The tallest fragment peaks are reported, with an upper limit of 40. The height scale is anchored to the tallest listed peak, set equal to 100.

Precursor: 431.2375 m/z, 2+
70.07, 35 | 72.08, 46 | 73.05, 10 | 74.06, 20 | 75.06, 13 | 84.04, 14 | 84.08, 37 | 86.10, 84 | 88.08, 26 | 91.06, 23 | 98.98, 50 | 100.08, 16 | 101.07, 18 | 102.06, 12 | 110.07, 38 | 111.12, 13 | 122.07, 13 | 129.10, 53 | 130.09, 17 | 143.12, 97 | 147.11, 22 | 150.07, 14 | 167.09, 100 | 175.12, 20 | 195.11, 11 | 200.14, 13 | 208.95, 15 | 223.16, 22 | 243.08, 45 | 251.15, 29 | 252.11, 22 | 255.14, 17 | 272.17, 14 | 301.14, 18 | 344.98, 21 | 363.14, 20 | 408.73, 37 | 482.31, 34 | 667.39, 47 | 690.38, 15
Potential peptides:
1. (+57.02)-HGQPIPR, probability 45%
2. H(+57.02)GQPIPR, probability 45%
Too few site-determining ions to place the modification firmly.
Precursor neutral mass: 860.460 Da
Annotation, taking the likeliest candidate: [(175.12, "y1"), (272.17, "y2"), (482.31, "y4"), (667.39, "y6"), (252.11, "b2"), (255.14, "y2-17"), (363.14, "b3-17"), (167.09, "a1"), (70.07, "imm. P"), (84.04, "imm. Q-17"), (86.10, "imm. L/I"), (101.07, "imm. Q"), (110.07, "imm. H")]

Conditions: Conditions of this sample: material: liver. Peptides were produced with trypsin as the protease. The method of fragmentation was HCD.